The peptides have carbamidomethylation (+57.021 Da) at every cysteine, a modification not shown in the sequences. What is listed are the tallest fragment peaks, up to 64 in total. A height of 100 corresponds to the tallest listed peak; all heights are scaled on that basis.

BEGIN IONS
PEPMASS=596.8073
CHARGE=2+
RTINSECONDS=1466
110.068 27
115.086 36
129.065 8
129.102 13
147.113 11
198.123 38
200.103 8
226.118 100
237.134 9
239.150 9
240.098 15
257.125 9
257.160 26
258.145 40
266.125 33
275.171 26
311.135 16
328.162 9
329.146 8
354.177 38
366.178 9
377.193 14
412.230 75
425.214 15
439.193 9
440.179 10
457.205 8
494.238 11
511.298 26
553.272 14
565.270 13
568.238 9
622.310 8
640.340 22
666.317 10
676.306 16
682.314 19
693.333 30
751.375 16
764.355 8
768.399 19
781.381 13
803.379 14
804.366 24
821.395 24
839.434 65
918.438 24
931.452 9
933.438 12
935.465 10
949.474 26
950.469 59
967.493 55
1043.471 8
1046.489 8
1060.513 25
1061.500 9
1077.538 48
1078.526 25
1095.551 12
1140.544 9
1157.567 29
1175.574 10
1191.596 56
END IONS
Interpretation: PQQAQEVHQK
Chance of being right: 99%
Chemical formula: C50H81N17O17
Monoisotopic mass: 1191.5996 Da
Precursor mass error: +0.3 ppm
Intensity explained: 67%
Bonds covered: 9 of 9
From protein: Triosephosphate isomerase (g.35302, A0A1B6FCS1)
Protein positions: 177-186
Order taken from the database: none
Ions assigned:
129.10  y1-H2O
147.11  y1
198.12  a2
200.10  QA internal
226.12  b2
237.13  VH internal
257.13  QQ internal
257.16  y2-H2O
258.15  y2-NH3
266.13  HQ internal
275.17  y2
311.14  AQE-H2O internal
328.16  QQA internal
329.15  AQE internal
354.18  b3
366.18  EVH internal
412.23  y3
425.21  b4
457.21  QAQE internal
494.24  QEVH internal
511.30  y4
553.27  b5
640.34  y5
682.31  b6
751.38  y6-NH3
764.36  b7-NH3
768.40  y6
781.38  b7
839.43  y7
918.44  b8
949.47  y8-H2O
950.47  y8-NH3
967.49  y8
1077.54  y9-H2O
1078.53  y9-NH3
1095.55  y9

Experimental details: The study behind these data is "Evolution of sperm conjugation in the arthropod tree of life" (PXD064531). Sample conditions: organism: Cuerna striata; material: spermatostyles (pooled from several males); extract: SDS-PAGE gel slice, in-gel tryptic digest; fraction: gel slice 4. Proteins were subjected to digestion with trypsin. The instrument in this experiment was Orbitrap Fusion Lumos.